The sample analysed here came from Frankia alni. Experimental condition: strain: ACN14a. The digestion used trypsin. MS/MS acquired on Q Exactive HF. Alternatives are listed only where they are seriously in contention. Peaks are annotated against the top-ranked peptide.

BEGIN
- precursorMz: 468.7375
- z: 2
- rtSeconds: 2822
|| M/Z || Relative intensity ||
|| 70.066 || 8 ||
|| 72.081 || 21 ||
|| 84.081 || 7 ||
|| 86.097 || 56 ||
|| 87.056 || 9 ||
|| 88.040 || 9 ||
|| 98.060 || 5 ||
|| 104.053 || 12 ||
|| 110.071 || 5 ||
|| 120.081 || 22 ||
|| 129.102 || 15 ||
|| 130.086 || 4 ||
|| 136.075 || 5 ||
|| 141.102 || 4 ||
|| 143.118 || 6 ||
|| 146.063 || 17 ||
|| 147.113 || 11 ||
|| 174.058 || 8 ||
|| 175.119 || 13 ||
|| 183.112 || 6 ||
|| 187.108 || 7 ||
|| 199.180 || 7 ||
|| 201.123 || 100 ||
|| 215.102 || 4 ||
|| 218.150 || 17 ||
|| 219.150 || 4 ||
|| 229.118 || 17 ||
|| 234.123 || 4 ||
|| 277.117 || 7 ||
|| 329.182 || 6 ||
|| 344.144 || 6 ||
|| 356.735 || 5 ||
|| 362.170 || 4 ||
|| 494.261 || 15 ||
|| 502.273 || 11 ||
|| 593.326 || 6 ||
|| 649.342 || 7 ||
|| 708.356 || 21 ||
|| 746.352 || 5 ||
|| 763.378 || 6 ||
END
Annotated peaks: [(147.113, "y1"), (218.150, "y2"), (494.261, "y4"), (593.326, "y5"), (708.356, "y6"), (229.118, "b2"), (344.144, "b3"), (129.102, "y1-H2O"), (130.086, "y1-NH3"), (329.182, "y3-H2O"), (88.040, "a1"), (201.123, "a2"), (187.108, "internal-DV-CO"), (215.102, "internal-DV"), (277.117, "internal-FE"), (362.170, "internal-DVF"), (72.081, "imm(V)"), (84.081, "imm(K-NH3)"), (86.097, "imm(L/I)"), (120.081, "imm(F)")]
Suggested sequence: DLDVFEAK
Confidence: 98%
Mods: none; Formula: C42H65N9O15; Calculated mass: 935.4600 Da; Mass error: +0.5 ppm; Share of listed intensity explained: 71%; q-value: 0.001; Stretches of unproven order: D1-L2, F5-E6